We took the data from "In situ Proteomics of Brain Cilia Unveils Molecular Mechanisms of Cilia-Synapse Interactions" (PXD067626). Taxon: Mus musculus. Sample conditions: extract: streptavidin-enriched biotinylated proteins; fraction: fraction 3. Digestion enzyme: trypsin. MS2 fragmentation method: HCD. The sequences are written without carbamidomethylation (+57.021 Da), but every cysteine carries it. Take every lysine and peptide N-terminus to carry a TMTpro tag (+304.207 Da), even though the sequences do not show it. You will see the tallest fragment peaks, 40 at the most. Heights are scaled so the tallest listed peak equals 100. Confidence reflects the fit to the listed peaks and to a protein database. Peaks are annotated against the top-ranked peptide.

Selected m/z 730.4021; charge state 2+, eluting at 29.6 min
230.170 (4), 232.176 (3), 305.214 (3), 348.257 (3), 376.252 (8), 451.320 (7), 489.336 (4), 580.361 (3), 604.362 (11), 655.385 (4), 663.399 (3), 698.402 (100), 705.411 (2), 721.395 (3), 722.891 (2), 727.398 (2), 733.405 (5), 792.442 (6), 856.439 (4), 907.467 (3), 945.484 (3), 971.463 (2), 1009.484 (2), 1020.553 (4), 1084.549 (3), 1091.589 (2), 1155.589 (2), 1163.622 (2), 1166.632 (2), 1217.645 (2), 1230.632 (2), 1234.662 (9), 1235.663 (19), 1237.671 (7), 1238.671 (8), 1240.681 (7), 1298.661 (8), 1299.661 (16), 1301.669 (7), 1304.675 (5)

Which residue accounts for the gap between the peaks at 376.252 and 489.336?
The observed gap, 113.084, agrees with the residue mass of leucine or isoleucine (L/I), 113.084.

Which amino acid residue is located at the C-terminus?
The residue is lysine (K).

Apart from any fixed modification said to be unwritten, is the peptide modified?
Yes. Modification(s): oxidation on M5.

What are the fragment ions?
y1 +K = 451.320, y2 +E = 580.361, y3 +M(ox) = 727.398, y4 +E = 856.439, y5 +D = 971.463, y6 +L = 1084.549, b1 +A = 376.252, b2 +L = 489.336, b3 +D = 604.362, b4 +E = 733.405, b6 +M(ox)E = 1009.484, y3-64 = 663.399, y4-64 = 792.442, y5-64 = 907.467, y6-64 = 1020.553, b6-64 = 945.484, a1 = 348.257, a4 = 705.411, p-64^2+ = 698.402, p-18^2+ = 721.395, cleaved tag = 305.214

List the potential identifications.
* ALDEM(ox)EK: high, 99%

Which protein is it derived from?
Paraspeckle component 1 (Pspc1, Q8R326), residues 280 to 286.

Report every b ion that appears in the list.
b1, b2, b3, b4 and b6.

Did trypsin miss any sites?
Zero missed sites.

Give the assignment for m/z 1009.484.
m/z 1009.484 is assigned as b6, that is, the first 6 residues (ALDEME), charge 1+.